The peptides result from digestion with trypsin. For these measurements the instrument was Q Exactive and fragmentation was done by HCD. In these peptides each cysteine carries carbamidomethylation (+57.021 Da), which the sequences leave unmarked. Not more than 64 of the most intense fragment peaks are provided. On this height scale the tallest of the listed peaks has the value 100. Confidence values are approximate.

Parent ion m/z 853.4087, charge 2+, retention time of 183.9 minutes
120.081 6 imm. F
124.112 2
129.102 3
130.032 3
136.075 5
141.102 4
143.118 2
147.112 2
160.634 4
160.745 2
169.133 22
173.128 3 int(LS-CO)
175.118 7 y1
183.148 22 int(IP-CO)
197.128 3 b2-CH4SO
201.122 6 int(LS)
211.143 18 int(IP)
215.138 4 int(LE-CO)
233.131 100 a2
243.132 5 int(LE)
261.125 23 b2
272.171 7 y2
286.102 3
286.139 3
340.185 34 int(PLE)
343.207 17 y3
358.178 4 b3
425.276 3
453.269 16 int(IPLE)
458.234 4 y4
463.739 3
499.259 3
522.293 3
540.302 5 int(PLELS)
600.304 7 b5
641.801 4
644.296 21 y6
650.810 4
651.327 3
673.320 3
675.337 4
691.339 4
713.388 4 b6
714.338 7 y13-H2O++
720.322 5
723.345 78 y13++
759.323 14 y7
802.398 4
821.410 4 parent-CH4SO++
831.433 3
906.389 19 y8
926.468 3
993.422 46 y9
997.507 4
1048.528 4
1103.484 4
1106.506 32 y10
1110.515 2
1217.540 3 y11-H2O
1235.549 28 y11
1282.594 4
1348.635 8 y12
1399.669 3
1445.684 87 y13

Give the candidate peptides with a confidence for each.
M(ox)IPLELSFDGEDAPR
Est. probability: 99%
Could also be: n/a

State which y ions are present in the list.
y1, y2, y3, y4, y6, y7, y8, y9, y10, y11, y12 and y13.

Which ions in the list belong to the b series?
b2, b3, b5 and b6.

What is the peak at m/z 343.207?
Assignment for m/z 343.207: y3, i.e. the last 3 residues (APR), charge 1+.

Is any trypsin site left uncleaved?
It has none.